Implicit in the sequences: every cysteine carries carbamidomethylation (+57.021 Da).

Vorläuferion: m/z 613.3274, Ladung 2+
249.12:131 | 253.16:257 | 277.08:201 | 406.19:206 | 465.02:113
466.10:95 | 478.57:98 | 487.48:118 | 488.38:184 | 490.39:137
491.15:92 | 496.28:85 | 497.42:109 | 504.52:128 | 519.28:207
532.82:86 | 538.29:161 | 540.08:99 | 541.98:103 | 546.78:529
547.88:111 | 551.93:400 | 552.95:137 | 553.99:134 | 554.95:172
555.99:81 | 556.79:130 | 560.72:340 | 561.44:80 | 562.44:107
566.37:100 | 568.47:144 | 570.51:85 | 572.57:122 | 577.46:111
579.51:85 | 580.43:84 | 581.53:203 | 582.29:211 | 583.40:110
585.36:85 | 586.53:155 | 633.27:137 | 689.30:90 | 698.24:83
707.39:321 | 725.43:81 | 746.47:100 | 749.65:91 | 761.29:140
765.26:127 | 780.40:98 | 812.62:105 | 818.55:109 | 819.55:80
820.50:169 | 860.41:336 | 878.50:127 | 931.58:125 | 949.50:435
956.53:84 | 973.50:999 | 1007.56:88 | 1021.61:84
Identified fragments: [(249.12, "a2"), (253.16, "y2"), (277.08, "b2"), (406.19, "b3"), (519.28, "b4"), (560.72, "b9^2"), (633.27, "b5"), (707.39, "y6"), (761.29, "b6"), (820.50, "y7"), (860.41, "b7"), (949.50, "y8"), (956.53, "b8-NH3"), (973.50, "b8")]
Proposed sequence: FEEINKVLFS
Confidence in the match: 99%
Molecular formula: C58H88N12O17
Theoretical neutral mass: 1224.6390 Da
Share of listed intensity explained: 38%
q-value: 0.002
Measured neutral mass: 1224.640 Da
Residues whose order the peaks leave open: F1-E2

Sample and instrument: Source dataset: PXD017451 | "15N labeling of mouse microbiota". Stool protein extracted with SDS/urea buffer; day 0 light sample spiked 1:1 into each 15N-labelled sample; in-solution trypsin digestion; LC-MS/MS on LTQ Orbitrap Elite. Recorded for this sample: organism: Mus musculus gut microbiota; material: stool; treatment: 15N-labelled diet; mixture: labelled sample plus unlabelled day 0 reference. The proteins had been digested by trypsin. These are CID spectra acquired on LTQ Orbitrap Elite. Fragment m/z values are accurate only to about 0.5.